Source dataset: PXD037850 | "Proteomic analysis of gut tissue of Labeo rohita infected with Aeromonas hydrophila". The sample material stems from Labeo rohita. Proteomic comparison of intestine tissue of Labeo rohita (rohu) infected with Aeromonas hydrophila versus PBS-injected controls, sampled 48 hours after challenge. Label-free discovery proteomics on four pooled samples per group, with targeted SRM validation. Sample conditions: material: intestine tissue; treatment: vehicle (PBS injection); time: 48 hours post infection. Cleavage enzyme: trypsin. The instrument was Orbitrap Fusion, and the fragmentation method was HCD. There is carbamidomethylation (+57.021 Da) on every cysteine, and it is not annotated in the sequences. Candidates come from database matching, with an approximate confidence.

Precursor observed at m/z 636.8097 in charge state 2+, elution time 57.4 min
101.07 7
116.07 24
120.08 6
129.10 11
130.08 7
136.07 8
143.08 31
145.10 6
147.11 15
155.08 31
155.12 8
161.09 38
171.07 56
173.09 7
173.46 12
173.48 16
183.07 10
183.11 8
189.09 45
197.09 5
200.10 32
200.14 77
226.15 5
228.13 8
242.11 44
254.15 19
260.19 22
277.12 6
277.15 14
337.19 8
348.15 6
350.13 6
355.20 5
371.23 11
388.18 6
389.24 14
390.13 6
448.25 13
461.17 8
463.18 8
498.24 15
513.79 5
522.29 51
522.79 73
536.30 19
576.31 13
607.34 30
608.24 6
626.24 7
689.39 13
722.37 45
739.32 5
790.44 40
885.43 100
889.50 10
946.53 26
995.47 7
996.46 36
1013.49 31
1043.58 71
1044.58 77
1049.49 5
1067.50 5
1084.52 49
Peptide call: STAQYDAFELK, almost certain, 99%
Chemical formula: C57H85N13O20; Calculated mass: 1271.6034 Da; Precursor error: +1.2 ppm; Intensity explained: 52%; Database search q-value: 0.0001; Species: Labeo rohita; Observed mass: 1271.605 Da; Order not fixed by the main ion series: S1-T2
Ion assignments:
101.07 7 imm Q
116.07 24 unknown
120.08 6 imm F
129.10 11 y(1)-H2O
130.08 7 y(1)-NH3
136.07 8 imm Y
143.08 31 unknown
145.10 6 int(TA-CO)
147.11 15 y(1)
155.08 31 int(TA-H2O)
155.12 8 unknown
161.09 38 a(2)
171.07 56 b(2)-H2O
173.09 7 int(TA)
173.46 12 unknown
173.48 16 unknown
183.07 10 unknown
183.11 8 unknown
189.09 45 b(2)
197.09 5 unknown
200.10 32 int(AQ)
200.14 77 unknown
226.15 5 unknown
228.13 8 unknown
242.11 44 b(3)-H2O
254.15 19 unknown
260.19 22 y(2)
277.12 6 int(FE)
277.15 14 unknown
337.19 8 unknown
348.15 6 int(AFE)
350.13 6 int(YDA)
355.20 5 unknown
371.23 11 y(3)-H2O
388.18 6 b(4)
389.24 14 y(3)
390.13 6 unknown
448.25 13 unknown
461.17 8 unknown
463.18 8 int(DAFE)
498.24 15 y(8)-H2O²⁺
513.79 5 unknown
522.29 51 unknown
522.79 73 unknown
536.30 19 y(4)
576.31 13 unknown
607.34 30 y(5)
608.24 6 unknown
626.24 7 unknown
689.39 13 unknown
722.37 45 y(6)
739.32 5 unknown
790.44 40 unknown
885.43 100 y(7)
889.50 10 unknown
946.53 26 unknown
995.47 7 y(8)-H2O
996.46 36 y(8)-NH3
1013.49 31 y(8)
1043.58 71 unknown
1044.58 77 unknown
1049.49 5 unknown
1067.50 5 y(9)-NH3
1084.52 49 y(9)
Likely interfering peptide: NIPGVTLQSVSR, 2+, precursor 635.86. Ions: 228.13: b(2) | 448.25: y(4) | 576.31: y(5) | 689.39: y(6) | 790.44: y(7) | 889.50: y(8) | 946.53: y(9) | 1043.58: y(10)